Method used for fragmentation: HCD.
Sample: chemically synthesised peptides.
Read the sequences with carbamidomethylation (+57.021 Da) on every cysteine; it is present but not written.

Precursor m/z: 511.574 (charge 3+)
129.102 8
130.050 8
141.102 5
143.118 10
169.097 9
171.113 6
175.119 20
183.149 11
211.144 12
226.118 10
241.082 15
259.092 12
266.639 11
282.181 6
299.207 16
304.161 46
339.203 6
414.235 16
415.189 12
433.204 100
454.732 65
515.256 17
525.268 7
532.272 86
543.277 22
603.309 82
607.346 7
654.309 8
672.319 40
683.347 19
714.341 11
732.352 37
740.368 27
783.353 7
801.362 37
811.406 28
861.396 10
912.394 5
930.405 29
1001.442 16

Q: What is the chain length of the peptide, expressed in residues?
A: 13 residues long.

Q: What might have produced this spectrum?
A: {"KAVDEEEEAVEER": 0.99}

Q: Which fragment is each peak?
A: b3-H2O^2 at 141.102; internal AV-CO at 143.118; internal AV at 171.113; y1 at 175.119; internal EE-H2O at 241.082; internal EE at 259.092; y4^2 at 266.639; b3-NH3 at 282.181; b3 at 299.207; y2 at 304.161; b4 at 414.235; y3-H2O at 415.189; y3 at 433.204; b5-H2O at 525.268; y4 at 532.272; b5 at 543.277; y5 at 603.309; b6-H2O at 654.309; b6 at 672.319; y6-H2O at 714.341; y6 at 732.352; b7-H2O at 783.353; b7 at 801.362; y7 at 861.396; b8-H2O at 912.394; b8 at 930.405; b9 at 1001.442

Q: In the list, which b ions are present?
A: b3, b4, b5, b6, b7, b8 and b9.

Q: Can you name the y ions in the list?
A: y1, y2, y3, y4, y5, y6 and y7.

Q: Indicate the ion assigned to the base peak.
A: The peak at m/z 433.204 comes from y3, that is, the last 3 residues (EER), charge 1+.